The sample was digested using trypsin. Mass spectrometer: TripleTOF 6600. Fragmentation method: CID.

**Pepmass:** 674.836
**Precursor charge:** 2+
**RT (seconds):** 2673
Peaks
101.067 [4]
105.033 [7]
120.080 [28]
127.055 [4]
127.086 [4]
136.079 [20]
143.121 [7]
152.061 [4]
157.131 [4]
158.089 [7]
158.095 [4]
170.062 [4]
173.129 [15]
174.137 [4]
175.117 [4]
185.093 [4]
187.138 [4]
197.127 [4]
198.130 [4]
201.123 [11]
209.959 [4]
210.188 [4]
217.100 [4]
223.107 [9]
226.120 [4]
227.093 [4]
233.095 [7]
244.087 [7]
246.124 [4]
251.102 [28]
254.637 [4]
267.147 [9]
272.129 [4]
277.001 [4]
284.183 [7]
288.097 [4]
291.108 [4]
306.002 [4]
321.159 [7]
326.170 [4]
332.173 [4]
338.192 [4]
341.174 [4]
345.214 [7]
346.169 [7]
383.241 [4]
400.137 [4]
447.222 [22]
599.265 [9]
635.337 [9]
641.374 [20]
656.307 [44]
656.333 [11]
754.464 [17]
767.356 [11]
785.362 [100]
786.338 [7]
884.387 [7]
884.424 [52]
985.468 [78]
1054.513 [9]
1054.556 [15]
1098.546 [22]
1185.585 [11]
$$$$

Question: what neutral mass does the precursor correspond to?
From (m/z − 1.00728) × 2 we get 1347.657 Da.

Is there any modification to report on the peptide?
None.

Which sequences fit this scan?
  YSITVEGFNYR (99%)

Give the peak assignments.
y(6) at 785.362, y(8) at 985.468, y(7) at 884.424, y(5) at 656.307, immonium F at 120.080, b(2) at 251.102, b(4)-H2O at 447.222, y(9) at 1098.546, immonium Y at 136.079, internal-SI-CO at 173.129, internal-SI at 201.123, y(6)-H2O at 767.356, y(10) at 1185.585, a(2) at 223.107, b(2)-H2O at 233.095, y(2)-NH3 at 321.159, b(3)-H2O at 346.169, y(1)-NH3 at 158.095, y(1) at 175.117

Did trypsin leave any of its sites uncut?
No.

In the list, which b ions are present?
b2.

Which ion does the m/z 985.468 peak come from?
Ion: y(8). m/z: 985.468. Corresponds to the last 8 residues (TVEGFNYR), charge 1+.

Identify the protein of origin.
Extensin domain-containing protein (F8388_019921, A0A7J6H4R0), residues 585 to 595; it is shared, with other genes numbering 5.